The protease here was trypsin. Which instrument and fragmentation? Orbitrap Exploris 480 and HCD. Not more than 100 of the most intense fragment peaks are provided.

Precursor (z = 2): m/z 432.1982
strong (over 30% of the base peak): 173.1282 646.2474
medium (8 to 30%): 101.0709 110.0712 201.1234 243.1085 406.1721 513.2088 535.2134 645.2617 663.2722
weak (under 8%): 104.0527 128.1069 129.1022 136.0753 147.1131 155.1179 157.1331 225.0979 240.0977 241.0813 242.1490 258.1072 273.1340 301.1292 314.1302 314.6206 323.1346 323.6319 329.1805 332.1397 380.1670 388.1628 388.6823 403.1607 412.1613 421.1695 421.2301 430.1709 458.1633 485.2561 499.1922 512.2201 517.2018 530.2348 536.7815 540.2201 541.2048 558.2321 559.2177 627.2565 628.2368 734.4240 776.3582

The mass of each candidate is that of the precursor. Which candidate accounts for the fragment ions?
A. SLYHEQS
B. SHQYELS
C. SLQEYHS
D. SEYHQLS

Option C: SLQEYHS. Ion types: b and y; matched: 5 for A, 5 for B, 9 for C and 5 for D.

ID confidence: high
Annotated peaks: y2 243.1085; y3 406.1721; y4 535.2134; y5 663.2722; y5^2+ 332.1397; y6 776.3582; y6^2+ 388.6823; b2 201.1234; b3 329.1805; y2-18 225.0979; y3-18 388.1628; y4-18 517.2018; y5-18 645.2617; y5-17 646.2474; y5-18^2+ 323.1346; y6-17^2+ 380.1670; a2 173.1282; int QE-18 240.0977; int LQ 242.1490; int QE 258.1072; int YH-28 273.1340; int YH 301.1292; int QEY-18 403.1607; int EYH-18 412.1613; int QEY 421.1695; int EYH 430.1709; int QEYH 558.2321; Imm-Q 101.0709; Imm-H 110.0712; Imm-Y 136.0753